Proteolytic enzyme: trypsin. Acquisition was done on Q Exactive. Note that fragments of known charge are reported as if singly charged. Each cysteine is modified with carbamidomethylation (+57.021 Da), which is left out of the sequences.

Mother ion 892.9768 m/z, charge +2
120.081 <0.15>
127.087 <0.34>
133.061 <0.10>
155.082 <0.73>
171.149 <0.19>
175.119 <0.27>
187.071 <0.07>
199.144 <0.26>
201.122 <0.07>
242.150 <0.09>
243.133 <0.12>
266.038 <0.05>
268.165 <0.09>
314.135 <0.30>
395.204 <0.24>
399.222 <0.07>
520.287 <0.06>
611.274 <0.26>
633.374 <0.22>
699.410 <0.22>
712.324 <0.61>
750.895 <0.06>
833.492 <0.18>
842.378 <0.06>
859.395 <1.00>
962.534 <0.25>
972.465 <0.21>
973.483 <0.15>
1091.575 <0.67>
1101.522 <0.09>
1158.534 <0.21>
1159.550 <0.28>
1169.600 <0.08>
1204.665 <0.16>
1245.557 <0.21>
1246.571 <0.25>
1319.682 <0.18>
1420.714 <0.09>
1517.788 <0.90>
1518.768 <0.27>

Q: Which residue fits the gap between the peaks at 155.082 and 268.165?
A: Observed difference: 113.083. Matching residue: leucine or isoleucine (L/I). Residue mass: 113.084.

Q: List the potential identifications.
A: GPLPTDIEETVITIMR (very strong, 99%)

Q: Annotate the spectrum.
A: y13 (1517.788), b2 (155.082), y9 (1091.575), a2 (127.087), internal PTD (314.135), y1 (175.119), y8 (962.534), y5 (633.374), y7 (833.492), y11 (1319.682), y10 (1204.665), internal IE (243.133), b3 (268.165), internal TV (201.122), y4 (520.287)

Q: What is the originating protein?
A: High mobility group protein, putative (Tb03.25B21.90, Q57XJ9), residues 8 to 23.